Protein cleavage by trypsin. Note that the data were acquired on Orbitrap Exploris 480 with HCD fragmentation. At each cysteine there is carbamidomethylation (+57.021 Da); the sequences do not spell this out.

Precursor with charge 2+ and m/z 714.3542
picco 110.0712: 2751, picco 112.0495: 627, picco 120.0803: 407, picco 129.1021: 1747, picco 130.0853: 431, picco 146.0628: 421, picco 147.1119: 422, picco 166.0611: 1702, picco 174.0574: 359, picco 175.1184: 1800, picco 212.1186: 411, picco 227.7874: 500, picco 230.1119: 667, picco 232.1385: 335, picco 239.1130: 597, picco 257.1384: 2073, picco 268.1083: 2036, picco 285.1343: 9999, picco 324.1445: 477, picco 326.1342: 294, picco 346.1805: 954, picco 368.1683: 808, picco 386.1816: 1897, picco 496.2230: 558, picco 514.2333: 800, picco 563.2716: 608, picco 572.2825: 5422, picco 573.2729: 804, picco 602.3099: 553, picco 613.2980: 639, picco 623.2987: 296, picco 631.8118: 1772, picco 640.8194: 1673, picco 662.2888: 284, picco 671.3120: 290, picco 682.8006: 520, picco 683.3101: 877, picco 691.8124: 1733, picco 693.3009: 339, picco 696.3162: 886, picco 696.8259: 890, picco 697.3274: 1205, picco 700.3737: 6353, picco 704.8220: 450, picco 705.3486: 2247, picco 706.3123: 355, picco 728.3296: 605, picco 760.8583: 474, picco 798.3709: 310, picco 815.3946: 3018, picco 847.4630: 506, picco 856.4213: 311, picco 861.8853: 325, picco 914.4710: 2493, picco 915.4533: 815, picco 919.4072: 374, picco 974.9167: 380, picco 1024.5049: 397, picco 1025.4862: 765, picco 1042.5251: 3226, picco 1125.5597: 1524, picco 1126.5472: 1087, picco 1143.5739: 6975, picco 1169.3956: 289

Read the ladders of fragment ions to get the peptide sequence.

The precursor, m/z 714.3542 with charge state 2+, has neutral mass 1426.694 Da.

For the y series, read from the C-terminus and start from water plus a proton (19.018):
y1 175.1184: +156.1006 = R
y2 232.1385: +57.0201 = G
y3 346.1805: +114.0420 = N
y5 572.2825: +226.1020 = a mass that would fit E + P
y6 700.3737: +128.0912 = K
y7 815.3946: +115.0209 = D
y8 914.4710: +99.0764 = V
y9 1042.5251: +128.0541 = Q
y10 1143.5739: +101.0488 = T
Whole peptide (MH+) minus the last y ion: 284.13 = a mass that would fit F + H

b ions: N-terminus first, starting mass one proton (1.007):
b2 285.1343: +284.1270 = a mass that would fit F + H
b3 386.1816: +101.0473 = T
b4 514.2333: +128.0517 = Q
b5 613.2980: +99.0647 = V
b6 728.3296: +115.0316 = D
b7 856.4213: +128.0917 = K

Putting the steps together: [284.1270 Da]TQVDK[226.1020 Da]NGR. This is not a full sequence.

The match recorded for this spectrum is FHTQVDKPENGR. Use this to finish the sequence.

FH accounts for the 284.1270 gap (calc. 284.127).
PE accounts for the 226.1020 gap (calc. 226.095).
Calculated mass 1426.695 Da; observed 1426.694 Da.

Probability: 99%
Ions assigned: 175.1184 (y1), 232.1385 (y2), 346.1805 (y3), 572.2825 (y5), 700.3737 (y6), 815.3946 (y7), 914.4710 (y8), 1042.5251 (y9), 1143.5739 (y10), 640.8194 (y11²⁺), 285.1343 (b2), 386.1816 (b3), 514.2333 (b4), 613.2980 (b5), 728.3296 (b6), 856.4213 (b7), 798.3709 (y7-NH3), 1024.5049 (y9-H2O), 1025.4862 (y9-NH3), 1125.5597 (y10-H2O), 1126.5472 (y10-NH3), 631.8118 (y11-H2O²⁺), 368.1683 (b3-H2O), 496.2230 (b4-H2O), 257.1384 (a2), 705.3486 (precursor-H2O²⁺), 230.1119 (internal TQ), 239.1130 (internal HT), 110.0712 (H immonium), 120.0803 (F immonium)